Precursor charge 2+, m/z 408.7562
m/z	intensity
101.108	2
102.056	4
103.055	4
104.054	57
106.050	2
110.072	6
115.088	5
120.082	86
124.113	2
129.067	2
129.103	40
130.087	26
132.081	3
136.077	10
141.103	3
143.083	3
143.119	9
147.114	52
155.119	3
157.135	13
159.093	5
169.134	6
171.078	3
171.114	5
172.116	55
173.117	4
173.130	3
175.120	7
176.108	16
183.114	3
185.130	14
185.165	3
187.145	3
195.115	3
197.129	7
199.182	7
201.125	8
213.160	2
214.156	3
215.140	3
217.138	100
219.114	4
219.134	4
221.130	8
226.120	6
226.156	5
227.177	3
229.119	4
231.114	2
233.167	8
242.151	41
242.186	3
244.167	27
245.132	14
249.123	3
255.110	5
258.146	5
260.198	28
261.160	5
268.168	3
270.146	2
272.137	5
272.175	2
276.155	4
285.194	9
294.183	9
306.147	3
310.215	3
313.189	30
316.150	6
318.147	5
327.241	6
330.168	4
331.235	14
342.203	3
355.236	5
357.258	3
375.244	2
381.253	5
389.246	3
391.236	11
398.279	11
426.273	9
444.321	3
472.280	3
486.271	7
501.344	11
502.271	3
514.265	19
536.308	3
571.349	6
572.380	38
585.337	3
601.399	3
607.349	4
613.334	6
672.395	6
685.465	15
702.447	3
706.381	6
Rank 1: MLAGLALK, very high, 99%
Mods: none; Mass error: +4.8 ppm; Order not shown by the fragments: none
What each peak is:
m/z 217.138: a2
m/z 104.054: imm. M
m/z 147.114: y1
m/z 242.151: LAG internal
m/z 129.103: y1-H2O
m/z 572.380: y6
m/z 313.189: AGLA internal
m/z 260.198: y2
m/z 130.087: y1-NH3
m/z 685.465: y7
m/z 245.132: b2
m/z 331.235: y3
m/z 501.344: y5
m/z 355.236: LAGL internal
m/z 444.321: y4
m/z 242.186: y2-H2O
m/z 101.108: imm. K

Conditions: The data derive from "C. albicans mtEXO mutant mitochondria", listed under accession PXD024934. Sample: Candida albicans. Sample details: material: isolated mitochondria; extract: FASP trypsin digest. The sample was digested using trypsin. Acquisition: HCD on LTQ Orbitrap Elite.